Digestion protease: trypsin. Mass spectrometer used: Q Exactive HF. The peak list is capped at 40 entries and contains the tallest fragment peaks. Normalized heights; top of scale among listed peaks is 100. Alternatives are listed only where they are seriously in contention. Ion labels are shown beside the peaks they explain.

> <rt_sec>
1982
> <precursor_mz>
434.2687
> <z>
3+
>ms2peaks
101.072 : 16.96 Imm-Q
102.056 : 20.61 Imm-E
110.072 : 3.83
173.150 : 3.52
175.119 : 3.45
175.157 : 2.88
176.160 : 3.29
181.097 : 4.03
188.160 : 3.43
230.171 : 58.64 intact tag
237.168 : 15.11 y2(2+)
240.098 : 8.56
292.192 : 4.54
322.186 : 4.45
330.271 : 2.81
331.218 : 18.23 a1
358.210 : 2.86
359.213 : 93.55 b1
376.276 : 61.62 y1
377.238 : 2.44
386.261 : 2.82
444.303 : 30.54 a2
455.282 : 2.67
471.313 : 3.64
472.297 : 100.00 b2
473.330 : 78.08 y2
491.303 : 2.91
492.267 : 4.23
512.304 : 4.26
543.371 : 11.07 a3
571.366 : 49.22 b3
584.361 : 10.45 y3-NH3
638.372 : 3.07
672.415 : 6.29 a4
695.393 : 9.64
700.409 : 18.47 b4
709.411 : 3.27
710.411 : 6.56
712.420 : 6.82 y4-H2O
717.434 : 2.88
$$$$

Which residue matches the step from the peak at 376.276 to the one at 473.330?
A difference of 97.054 is observed; it matches proline (P), residue mass 97.053.

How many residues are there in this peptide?
The peptide is 7 residues long.

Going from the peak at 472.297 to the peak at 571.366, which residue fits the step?
Spacing 99.069 -> valine (V), residue mass 99.068.

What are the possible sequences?
(+229.16)-EIVEQPK(+229.16) (0.99)

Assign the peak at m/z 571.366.
The peak at m/z 571.366 belongs to b3, i.e. the first 3 residues (EIV), charge 1+.

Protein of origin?
Myosin-binding protein C, fast-type (Mybpc2, Q5XKE0), residues 828 to 834.